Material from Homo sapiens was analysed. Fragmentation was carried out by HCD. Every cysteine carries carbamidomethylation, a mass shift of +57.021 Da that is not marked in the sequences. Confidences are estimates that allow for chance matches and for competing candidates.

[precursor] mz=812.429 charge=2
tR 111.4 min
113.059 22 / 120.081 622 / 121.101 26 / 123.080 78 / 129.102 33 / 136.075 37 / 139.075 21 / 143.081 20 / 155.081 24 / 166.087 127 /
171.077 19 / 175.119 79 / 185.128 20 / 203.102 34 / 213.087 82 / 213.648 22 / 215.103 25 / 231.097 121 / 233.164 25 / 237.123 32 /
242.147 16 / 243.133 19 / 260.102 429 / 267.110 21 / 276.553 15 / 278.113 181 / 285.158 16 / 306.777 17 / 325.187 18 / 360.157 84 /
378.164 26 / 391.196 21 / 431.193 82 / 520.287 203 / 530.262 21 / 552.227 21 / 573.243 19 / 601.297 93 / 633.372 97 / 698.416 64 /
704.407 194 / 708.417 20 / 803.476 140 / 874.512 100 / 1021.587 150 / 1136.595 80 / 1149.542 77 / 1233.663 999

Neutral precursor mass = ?
The calculation (m/z − 1.00728) × 2 returns 1622.843 Da.

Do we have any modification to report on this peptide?
Reportable modification: yes; carbamylation on the N-terminus.

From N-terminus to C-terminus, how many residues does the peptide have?
It contains 14 residues.

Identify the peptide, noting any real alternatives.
{"(carb)-SFIPDFAVAIPTFR": "99%"}

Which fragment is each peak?
120.081 (F immonium); 175.119 (y1); 185.128 (int. AI); 213.087 (int. PD); 242.147 (int. AVA); 260.102 (b2-18); 278.113 (b2); 360.157 (int. PDF); 391.196 (b3); 431.193 (int. PDFA); 520.287 (y4); 530.262 (int. PDFAV); 601.297 (int. PDFAVA); 633.372 (y5); 704.407 (y6); 803.476 (y7); 874.512 (y8); 1021.587 (y9); 1233.663 (y11)